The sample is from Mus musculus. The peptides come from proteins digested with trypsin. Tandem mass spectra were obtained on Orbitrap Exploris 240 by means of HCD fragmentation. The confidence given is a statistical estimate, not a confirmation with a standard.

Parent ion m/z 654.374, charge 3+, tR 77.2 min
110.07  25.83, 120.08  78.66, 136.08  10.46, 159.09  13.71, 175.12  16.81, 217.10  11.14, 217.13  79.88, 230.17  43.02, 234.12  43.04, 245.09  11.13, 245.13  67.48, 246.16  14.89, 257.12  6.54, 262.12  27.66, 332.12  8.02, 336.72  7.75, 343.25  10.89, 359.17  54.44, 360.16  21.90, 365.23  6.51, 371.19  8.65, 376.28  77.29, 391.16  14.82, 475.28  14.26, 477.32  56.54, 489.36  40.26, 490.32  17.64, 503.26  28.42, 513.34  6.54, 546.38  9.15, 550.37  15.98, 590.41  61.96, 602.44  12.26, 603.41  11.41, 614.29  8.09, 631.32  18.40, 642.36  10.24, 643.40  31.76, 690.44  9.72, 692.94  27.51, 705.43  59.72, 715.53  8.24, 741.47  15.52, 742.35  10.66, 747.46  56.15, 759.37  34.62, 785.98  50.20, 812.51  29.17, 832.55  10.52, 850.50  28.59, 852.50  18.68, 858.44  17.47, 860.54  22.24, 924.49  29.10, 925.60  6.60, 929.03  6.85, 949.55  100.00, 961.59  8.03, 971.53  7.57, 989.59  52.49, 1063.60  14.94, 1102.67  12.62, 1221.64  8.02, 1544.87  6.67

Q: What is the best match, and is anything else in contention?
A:
1. NFEWVADRVELLLK[TMT6plex]	99%

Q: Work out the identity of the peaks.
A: 120.08 Imm-F, 159.09 Imm-W, 230.17 cleaved tag, 234.12 a2, 245.09 b2-17, 262.12 b2, 376.28 y1, 391.16 b3, 489.36 y2, 550.37 y7(2+), 602.44 y3, 643.40 y9(2+), 692.94 y10(2+), 715.53 y4, 785.98 y11(2+), 850.50 y12(2+)

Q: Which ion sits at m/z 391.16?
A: Identity of m/z 391.16: b3 - the first 3 residues (NFE), charge 1+.

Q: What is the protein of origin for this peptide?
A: Bifunctional phosphoribosylaminoimidazole carboxylase/phosphoribosylaminoimidazole succinocarboxamide synthetase (Paics, Q9DCL9), residues 248 to 261.

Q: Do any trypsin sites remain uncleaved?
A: 1 (after R8).

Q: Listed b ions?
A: b2 and b3.